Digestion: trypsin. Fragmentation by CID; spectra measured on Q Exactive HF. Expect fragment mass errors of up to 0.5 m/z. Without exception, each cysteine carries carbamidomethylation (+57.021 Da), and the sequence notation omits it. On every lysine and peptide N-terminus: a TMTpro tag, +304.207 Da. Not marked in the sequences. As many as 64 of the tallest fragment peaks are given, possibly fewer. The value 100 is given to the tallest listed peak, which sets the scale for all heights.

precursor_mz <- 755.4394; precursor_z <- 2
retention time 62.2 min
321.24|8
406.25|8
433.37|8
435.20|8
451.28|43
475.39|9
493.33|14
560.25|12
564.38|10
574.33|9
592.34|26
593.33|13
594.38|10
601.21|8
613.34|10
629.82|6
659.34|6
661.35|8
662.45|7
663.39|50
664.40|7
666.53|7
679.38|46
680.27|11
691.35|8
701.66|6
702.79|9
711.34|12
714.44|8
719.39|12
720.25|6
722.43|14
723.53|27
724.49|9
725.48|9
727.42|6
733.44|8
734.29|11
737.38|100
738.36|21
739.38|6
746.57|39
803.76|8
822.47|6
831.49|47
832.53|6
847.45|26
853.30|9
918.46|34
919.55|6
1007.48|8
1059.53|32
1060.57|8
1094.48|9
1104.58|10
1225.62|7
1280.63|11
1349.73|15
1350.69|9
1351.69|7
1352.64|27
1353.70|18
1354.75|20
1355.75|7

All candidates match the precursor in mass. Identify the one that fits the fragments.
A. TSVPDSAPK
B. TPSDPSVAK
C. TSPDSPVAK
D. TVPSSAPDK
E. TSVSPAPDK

(E)
Count the b and y ions that match: 7 for A, 5 for B, 5 for C, 7 for D and 12 for E.

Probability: 99%
Annotation: 451.28 = y1; 663.39 = y3; 734.29 = y4; 831.49 = y5; 918.46 = y6; 1104.58 = y8; 406.25 = b1; 493.33 = b2; 592.34 = b3; 679.38 = b4; 847.45 = b6; 1059.53 = b8; 433.37 = y1-H2O; 475.39 = b2-H2O; 574.33 = b3-H2O; 661.35 = b4-H2O; 564.38 = a3; 746.57 = p-H2O++; 593.33 = b3 isotope; 664.40 = y3 isotope; 680.27 = b4 isotope; 832.53 = y5 isotope; 919.55 = y6 isotope; 1060.57 = b8 isotope